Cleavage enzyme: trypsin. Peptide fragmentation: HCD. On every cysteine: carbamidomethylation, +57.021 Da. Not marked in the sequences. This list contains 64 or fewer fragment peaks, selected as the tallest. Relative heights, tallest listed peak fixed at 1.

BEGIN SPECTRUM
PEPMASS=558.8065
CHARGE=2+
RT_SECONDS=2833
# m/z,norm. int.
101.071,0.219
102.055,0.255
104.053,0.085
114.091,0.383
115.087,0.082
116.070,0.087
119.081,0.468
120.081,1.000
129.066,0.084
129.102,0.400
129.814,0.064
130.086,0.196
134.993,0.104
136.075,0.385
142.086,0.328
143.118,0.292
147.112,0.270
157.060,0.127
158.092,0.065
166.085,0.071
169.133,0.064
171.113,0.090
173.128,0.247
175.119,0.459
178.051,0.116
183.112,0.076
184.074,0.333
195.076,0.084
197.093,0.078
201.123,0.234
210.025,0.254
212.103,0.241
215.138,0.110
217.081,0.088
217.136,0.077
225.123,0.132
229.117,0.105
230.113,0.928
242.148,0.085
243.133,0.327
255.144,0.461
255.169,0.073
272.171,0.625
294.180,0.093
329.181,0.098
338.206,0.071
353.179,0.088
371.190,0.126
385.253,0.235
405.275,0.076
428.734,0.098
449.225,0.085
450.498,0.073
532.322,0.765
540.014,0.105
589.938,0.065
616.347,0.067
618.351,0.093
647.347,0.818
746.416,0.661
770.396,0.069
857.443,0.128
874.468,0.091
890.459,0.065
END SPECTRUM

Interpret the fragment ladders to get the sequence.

The precursor at m/z 558.8065 with charge 2+ has a neutral mass of 1115.598 Da.

y ions in order from the C-terminus, measured from water plus a proton (19.018):
y1 175.119: +156.101 = R
y2 272.171: +97.052 = P
y3 385.253: +113.082 = L/I
y4 532.322: +147.069 = F
y5 647.347: +115.025 = D
y6 746.416: +99.069 = V
y7 874.468: +128.052 = Q
What remains between the final y ion and the whole peptide (MH+)? 242.14 = maybe E + L/I, or K + N; order not shown

With a proton (1.007) as the starting point, the b ladder from the N-terminus reads:
b1 142.086: +141.079 = V with the terminal +42.01
b2 243.133: +101.047 = T
b3 371.190: +128.057 = Q

Assigned peptide [Acetyl]-VTQVDFLPR, theoretical mass 1115.598 Da. The masses do not tell L from I, so that choice is not read from the ladders.

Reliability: almost certain
Annotated peaks:
120.081	immonium F
230.113	internal TQ
647.347	y5
532.322	y4
746.416	y6
272.171	y2
255.144	y2-NH3
175.119	y1
114.091	a1
142.086	b1
243.133	b2
212.103	internal TQ-H2O
385.253	y3
101.071	immonium Q
225.123	b2-H2O
857.443	y7-NH3
371.190	b3
215.138	a2
428.734	y7-H2O^2
329.181	internal TQV
874.468	y7
353.179	b3-H2O
158.092	y1-NH3